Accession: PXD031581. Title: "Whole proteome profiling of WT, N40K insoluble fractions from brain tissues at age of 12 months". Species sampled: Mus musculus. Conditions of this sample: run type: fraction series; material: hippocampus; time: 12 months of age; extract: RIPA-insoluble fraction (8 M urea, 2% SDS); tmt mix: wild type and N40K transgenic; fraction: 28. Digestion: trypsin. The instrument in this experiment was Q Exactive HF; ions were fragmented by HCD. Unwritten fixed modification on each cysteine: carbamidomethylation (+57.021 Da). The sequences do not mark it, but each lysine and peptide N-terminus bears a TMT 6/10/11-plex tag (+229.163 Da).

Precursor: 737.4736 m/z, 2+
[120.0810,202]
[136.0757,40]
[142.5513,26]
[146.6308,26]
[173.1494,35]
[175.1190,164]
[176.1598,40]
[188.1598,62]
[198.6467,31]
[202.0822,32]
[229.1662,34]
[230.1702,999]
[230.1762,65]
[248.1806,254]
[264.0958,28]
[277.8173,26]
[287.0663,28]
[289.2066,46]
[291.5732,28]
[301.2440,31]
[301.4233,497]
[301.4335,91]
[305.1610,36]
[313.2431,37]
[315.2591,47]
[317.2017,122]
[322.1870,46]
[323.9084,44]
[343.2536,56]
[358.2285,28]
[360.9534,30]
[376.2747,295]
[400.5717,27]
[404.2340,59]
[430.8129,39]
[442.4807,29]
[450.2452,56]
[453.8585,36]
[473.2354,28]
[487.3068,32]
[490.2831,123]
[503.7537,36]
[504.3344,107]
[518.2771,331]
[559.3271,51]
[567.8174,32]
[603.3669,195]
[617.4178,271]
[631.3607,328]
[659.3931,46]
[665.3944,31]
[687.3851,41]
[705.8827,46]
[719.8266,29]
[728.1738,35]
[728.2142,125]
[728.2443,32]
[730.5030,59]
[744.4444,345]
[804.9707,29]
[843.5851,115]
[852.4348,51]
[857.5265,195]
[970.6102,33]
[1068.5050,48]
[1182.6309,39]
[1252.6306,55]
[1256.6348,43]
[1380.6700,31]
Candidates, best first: {"SSNILILQK": "99%"}
Modifications: only the fixed ones
Mass error: -0.4 ppm
Bonds covered: 8 of 8
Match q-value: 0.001
Neutral mass: 1472.933 Da
Residues whose order the peaks leave open: none
Identified fragments: 230.1702 -> intact tag, 289.2066 -> a1, 317.2017 -> b1, 376.2747 -> y1, 404.2340 -> b2, 487.3068 -> y2-NH3, 490.2831 -> a3, 504.3344 -> y2, 518.2771 -> b3, 603.3669 -> a4, 617.4178 -> y3, 631.3607 -> b4, 730.5030 -> y4, 744.4444 -> b5, 843.5851 -> y5, 857.5265 -> b6, 970.6102 -> b7